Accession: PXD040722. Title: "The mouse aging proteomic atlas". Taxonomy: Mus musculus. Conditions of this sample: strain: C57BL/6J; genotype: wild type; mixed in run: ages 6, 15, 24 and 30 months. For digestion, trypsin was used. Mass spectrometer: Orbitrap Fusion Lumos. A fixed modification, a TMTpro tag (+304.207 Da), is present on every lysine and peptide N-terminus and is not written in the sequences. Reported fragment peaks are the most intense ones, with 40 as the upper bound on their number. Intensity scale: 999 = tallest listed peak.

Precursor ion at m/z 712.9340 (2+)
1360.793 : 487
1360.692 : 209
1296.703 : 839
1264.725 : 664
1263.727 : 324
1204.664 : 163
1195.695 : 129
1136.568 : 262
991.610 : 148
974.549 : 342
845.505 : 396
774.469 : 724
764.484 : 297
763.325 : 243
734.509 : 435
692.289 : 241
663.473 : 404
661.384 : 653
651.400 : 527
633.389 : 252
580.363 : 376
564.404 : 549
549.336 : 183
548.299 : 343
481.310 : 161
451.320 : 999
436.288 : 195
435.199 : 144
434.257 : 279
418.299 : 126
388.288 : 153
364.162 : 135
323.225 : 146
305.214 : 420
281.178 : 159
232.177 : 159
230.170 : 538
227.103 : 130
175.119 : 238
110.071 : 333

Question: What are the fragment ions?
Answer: 451.320: y1, 580.363: y2, 651.400: y3, 764.484: y4, 991.610: y6, 434.257: b1, 548.299: b2, 661.384: b3, 774.469: b4, 845.505: b5, 974.549: b6, 633.389: a3, 305.214: cleaved tag

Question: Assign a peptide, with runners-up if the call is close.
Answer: ENLLAEK
Reliability: high, 98%

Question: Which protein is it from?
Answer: Dolichyl-diphosphooligosaccharide--protein glycosyltransferase subunit TUSC3 (Tusc3, Q8BTV1), residues 46 to 52.

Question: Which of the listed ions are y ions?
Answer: y1, y2, y3, y4 and y6.